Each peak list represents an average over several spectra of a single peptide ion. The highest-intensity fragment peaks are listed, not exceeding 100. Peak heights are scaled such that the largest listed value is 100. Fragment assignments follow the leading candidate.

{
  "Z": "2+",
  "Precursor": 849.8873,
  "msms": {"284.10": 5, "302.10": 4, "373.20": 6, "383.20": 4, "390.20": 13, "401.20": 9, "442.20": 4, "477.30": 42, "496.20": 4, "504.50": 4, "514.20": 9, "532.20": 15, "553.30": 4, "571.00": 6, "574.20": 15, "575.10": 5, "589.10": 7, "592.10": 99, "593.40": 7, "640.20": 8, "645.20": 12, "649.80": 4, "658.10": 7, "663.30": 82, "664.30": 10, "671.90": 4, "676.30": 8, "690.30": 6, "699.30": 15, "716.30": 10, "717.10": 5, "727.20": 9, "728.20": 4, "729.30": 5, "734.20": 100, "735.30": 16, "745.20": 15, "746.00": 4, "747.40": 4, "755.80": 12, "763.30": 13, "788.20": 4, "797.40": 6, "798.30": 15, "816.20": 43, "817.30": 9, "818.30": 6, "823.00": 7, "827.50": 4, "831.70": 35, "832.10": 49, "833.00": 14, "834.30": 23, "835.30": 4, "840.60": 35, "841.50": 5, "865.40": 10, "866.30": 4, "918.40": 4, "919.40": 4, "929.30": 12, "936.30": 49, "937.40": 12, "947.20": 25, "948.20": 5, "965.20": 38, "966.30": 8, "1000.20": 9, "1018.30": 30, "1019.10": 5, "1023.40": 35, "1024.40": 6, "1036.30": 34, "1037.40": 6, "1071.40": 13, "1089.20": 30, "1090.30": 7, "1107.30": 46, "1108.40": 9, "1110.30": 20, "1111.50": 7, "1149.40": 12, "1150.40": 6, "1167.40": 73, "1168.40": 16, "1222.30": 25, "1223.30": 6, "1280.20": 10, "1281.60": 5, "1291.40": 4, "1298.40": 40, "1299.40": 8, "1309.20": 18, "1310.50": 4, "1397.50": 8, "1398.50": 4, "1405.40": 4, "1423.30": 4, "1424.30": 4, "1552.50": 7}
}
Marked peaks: 284.10 b3-H2O, 302.10 b3, 383.20 b4-H2O, 390.20 y3, 401.20 b4, 477.30 y4, 514.20 b5-H2O, 532.20 b5, 574.20 y5-H2O, 589.10 b6, 592.10 y5, 645.20 y6-H2O, 649.80 y13^2+, 658.10 b7-H2O, 663.30 y6, 664.30 y6 13C, 676.30 b7, 699.30 y14^2+, 716.30 y7-H2O, 734.20 y7, 735.30 y7 13C, 745.20 b8-H2O, 755.80 y15^2+, 763.30 b8, 816.20 b9-H2O, 817.30 b9-H2O 13C, 834.30 b9, 835.30 b9 13C, 840.60 prec-H2O^2+, 865.40 y8, 866.30 y8 13C, 918.40 y9-H2O, 919.40 y9-NH3, 936.30 y9, 937.40 y9 13C, 947.20 b10-H2O, 948.20 b10-H2O 13C, 965.20 b10, 966.30 b10 13C, 1018.30 b11-H2O, 1023.40 y10, 1024.40 y10 13C, 1036.30 b11, 1037.40 b11 13C, 1107.30 b12, 1108.40 b12 13C, 1110.30 y11, 1111.50 y11 13C, 1149.40 y12-H2O, 1167.40 y12, 1168.40 y12 13C, 1222.30 b13, 1223.30 b13 13C, 1291.40 b14-H2O, 1298.40 y13, 1299.40 y13 13C, 1397.50 y14, 1398.50 y14 13C, 1405.40 b15-H2O, 1423.30 b15, 1424.30 b15 13C, 1552.50 b16
ID: STIVMGSSAMAADSNEK
Confidence: very strong
Could also be: none
PTMs: none
Molecular formula: C67H115N19O28S2
Calculated monoisotopic mass: 1697.7600 Da
Bonds covered: 15 of 16
Protein: Glycerophosphodiester phosphodiesterase, periplasmic (glpQ, P09394)
Organism: Escherichia coli

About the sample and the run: The sample under study is from Escherichia coli. Fragment ions were generated by CID. Fragment masses are of low resolution, good to about 0.5 m/z.